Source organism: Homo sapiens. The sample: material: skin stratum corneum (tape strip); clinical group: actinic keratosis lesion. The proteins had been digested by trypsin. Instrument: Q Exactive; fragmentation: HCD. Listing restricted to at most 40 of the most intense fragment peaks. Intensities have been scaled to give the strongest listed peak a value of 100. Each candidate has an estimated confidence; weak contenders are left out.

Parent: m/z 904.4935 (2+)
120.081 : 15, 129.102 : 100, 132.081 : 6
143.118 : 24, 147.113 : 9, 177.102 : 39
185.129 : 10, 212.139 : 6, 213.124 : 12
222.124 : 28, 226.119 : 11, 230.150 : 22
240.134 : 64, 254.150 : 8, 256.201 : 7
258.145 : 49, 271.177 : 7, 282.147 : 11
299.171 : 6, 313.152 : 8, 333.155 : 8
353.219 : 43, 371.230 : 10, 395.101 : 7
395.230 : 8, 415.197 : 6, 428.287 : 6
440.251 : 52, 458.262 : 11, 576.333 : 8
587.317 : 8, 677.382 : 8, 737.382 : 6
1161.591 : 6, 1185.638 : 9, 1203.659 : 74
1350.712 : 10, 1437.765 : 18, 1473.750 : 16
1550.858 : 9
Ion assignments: imm. F 120.081 | a1 129.102 | y1 147.113 | a2 230.150 | b2-H2O 240.134 | b2 258.145 | b3-H2O 353.219 | b3 371.230 | b4-H2O 440.251 | b4 458.262 | y6 576.333 | b5-H2O 587.317 | y7 677.382 | y12-H2O 1185.638 | y12 1203.659 | y13 1350.712 | y14 1437.765 | y15 1550.858
Top hit: (+57.02)-VTLSFPSTLQTGTGTLK
Certainty: 35%
Lower-ranked matches: something else (65%)
Measured neutral mass: 1806.972 Da